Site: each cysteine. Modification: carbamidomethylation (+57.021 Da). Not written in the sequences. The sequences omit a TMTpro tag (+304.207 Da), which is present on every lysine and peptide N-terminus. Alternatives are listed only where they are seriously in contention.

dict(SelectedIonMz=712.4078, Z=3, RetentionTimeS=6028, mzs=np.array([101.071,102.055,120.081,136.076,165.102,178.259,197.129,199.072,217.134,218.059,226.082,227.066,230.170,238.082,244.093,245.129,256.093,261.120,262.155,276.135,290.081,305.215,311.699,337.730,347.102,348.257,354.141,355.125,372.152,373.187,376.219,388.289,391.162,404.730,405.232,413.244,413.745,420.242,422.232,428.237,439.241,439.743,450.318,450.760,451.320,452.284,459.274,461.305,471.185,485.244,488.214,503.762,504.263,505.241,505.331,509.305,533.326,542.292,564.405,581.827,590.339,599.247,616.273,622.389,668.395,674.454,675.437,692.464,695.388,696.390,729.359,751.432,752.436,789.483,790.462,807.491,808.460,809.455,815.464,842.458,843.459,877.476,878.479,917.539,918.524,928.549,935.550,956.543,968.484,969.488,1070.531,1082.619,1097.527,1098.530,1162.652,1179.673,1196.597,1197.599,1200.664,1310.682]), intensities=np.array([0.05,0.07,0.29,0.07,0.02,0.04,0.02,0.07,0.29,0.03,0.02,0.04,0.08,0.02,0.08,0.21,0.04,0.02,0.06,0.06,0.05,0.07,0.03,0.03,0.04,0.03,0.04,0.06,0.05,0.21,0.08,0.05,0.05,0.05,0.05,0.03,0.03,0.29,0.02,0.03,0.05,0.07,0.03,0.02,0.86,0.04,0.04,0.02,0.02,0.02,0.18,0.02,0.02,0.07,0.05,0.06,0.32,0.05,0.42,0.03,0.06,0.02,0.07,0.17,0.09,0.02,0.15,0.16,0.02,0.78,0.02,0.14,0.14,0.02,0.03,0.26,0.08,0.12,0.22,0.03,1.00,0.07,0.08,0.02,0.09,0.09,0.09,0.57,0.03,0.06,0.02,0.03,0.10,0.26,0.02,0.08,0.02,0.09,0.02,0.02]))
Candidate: DIYFLPFQDQLK (0.99)
Molecular formula: C90[13C]14H157N17[15N]4O26 | Precursor mass error: +2.6 ppm | Explained intensity: 71% | Bond coverage: 11 of 11 | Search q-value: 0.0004 | Taxon: Mus musculus | Residues the ladder does not order: none
Identified fragments:
* 101.07 = imm(Q)
* 120.08 = imm(F)
* 136.08 = imm(Y)
* 217.13 = int. PF-CO
* 244.09 = int. QD
* 245.13 = int. PF
* 276.14 = int. FQ
* 305.22 = cleaved tag
* 372.15 = int. QDQ
* 373.19 = int. PFQ
* 391.16 = int. FQD
* 420.24 = b1+
* 451.32 = y1+
* 459.27 = y5-H2O++
* 488.21 = int. PFQD
* 505.33 = a2+
* 533.33 = b2+
* 564.41 = y2+
* 581.83 = y7-NH3++
* 590.34 = y7++
* 616.27 = int. PFQDQ
* 668.40 = a3+
* 674.45 = y3-H2O+
* 675.44 = y3-NH3+
* 692.46 = y3+
* 696.39 = b3+
* 729.36 = int. PFQDQL
* 789.48 = y4-H2O+
* 790.46 = y4-NH3+
* 807.49 = y4+
* 815.46 = a4+
* 843.46 = b4+
* 917.54 = y5-H2O+
* 918.52 = y5-NH3+
* 928.55 = a5+
* 935.55 = y5+
* 956.54 = b5+
* 1082.62 = y6+
* 1162.65 = y7-NH3+
* 1179.67 = y7+
* 1200.66 = b7+

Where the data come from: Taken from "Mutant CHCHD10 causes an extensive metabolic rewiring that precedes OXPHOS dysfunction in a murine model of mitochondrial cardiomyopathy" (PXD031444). Taxonomy: Mus musculus. The study asks how mutant CHCHD10 drives metabolic rewiring and the mitochondrial integrated stress response in the heart before bioenergetic failure. Heart tissue from CHCHD10 knock-in mutant mice and wild-type controls was profiled by proteomics. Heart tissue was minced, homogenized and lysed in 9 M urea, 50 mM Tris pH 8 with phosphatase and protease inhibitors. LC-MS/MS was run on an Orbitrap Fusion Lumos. Sample details: material: heart. Digestion of the proteins employed trypsin. Mass spectrometer: Orbitrap Fusion Lumos. Fragmentation method: HCD.